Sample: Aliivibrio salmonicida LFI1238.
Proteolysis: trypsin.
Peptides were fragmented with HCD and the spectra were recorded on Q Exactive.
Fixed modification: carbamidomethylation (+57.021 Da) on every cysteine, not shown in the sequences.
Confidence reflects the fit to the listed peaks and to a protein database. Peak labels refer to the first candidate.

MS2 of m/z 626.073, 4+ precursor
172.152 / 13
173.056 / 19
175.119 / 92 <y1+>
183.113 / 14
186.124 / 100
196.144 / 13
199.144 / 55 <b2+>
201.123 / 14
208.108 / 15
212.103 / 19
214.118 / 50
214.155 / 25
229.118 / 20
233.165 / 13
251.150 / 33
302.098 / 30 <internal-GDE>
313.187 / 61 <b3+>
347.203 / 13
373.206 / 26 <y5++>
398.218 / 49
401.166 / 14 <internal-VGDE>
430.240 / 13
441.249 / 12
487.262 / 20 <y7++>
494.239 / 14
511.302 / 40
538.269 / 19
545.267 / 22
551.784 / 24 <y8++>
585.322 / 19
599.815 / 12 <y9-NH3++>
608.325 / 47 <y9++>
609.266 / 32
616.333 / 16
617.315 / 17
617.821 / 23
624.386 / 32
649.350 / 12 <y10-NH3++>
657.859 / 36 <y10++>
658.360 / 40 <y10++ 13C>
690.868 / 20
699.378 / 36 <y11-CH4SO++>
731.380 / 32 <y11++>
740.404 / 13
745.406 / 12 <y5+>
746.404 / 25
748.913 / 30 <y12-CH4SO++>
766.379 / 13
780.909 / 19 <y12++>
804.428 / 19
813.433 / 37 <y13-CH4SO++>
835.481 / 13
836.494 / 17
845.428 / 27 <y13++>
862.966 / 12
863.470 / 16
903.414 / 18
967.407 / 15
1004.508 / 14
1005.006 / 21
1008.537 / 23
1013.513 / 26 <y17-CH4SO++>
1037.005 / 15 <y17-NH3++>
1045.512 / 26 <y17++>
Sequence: VVNVGDEVEVM(+15.99)VLEIDEERRR
P(correct): 99%
Other possibilities: none
Mods: oxidation on M11; Chemical formula: C104H177N31O38S; Calculated mass: 2500.2592 Da; Share of listed intensity explained: 45%; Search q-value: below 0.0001; Protein match: 30S ribosomal protein S1 (rpsA, B6EIY0); Residues: 321-341; Taxon: Aliivibrio salmonicida
Likely interfering peptide: IHFIIPGGAGGGWDM(+15.99)TAR [z=3] - b2+ 251.150, y3+ 347.203, b3+ 398.218, y4+ 494.239, b4+ 511.302, y5+ 609.266, b5+ 624.386, b8+ 835.481